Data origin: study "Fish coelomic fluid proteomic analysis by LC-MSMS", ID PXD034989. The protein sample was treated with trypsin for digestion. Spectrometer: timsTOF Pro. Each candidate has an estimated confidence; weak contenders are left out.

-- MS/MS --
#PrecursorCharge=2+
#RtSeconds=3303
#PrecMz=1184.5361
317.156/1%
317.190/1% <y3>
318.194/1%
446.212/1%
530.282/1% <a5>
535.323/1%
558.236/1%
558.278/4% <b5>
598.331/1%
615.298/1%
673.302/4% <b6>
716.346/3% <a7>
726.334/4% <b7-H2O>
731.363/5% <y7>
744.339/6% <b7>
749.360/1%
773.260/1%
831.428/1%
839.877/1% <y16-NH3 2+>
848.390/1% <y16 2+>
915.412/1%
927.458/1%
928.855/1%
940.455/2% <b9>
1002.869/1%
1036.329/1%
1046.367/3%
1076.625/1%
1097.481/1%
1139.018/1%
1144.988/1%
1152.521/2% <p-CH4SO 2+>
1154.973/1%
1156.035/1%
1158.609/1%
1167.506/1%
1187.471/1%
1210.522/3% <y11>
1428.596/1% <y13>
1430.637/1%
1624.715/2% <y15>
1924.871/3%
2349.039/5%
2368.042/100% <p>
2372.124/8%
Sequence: SVEEIDAPVSMANM(+15.99)M(+15.99)PETSAAR, 80%
Precursor neutral mass: 2367.058 Da